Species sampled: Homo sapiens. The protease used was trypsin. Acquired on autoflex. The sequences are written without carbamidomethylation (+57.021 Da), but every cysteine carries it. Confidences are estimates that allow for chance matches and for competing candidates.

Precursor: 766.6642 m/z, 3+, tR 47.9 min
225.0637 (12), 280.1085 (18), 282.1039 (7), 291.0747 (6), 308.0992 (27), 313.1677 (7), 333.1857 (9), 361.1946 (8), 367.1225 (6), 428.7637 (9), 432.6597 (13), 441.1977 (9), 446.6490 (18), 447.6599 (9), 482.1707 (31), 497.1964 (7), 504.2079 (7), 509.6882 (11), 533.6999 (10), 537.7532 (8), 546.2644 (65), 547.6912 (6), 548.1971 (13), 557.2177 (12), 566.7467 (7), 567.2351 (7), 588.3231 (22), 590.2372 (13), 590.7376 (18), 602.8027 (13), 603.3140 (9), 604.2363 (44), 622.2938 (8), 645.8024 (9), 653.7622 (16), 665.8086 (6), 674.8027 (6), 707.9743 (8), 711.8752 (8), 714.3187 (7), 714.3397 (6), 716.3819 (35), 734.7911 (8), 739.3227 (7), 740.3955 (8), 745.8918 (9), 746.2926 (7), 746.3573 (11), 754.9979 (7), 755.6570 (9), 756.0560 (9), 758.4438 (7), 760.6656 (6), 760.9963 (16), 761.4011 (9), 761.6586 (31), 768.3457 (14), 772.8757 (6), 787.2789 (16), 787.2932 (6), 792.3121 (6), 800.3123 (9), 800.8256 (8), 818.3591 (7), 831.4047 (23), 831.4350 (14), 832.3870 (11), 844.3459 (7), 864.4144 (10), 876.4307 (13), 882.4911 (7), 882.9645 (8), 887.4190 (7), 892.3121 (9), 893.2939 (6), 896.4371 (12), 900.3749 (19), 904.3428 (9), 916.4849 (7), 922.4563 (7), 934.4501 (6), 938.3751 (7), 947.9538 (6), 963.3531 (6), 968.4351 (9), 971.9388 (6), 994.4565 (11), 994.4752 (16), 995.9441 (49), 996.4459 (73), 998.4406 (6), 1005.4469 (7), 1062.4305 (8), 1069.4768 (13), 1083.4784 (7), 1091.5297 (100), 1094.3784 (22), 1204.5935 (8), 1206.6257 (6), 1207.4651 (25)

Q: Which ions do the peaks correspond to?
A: 588.32 y4; 716.38 y5; 831.40 y6; 994.48 y7; 1091.53 y8; 546.26 y8²⁺; 1204.59 y9; 602.80 y9²⁺; 887.42 y14²⁺; 995.94 y16²⁺; 1069.48 y17²⁺; 892.31 b7; 446.65 b7²⁺; 963.35 b8; 482.17 b8²⁺; 1094.38 b9; 547.69 b9²⁺; 1207.47 b10; 604.24 b10²⁺; 1062.43 b17²⁺; 537.75 y8-NH3²⁺; 280.11 a2; 760.67 precursor-H2O³⁺; 761.00 precursor-NH3³⁺; 504.21 int PYDQ; 996.45 y16²⁺ iso1

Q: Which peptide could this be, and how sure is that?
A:
- CFGCETHAMLPYDQYLHR [0.99]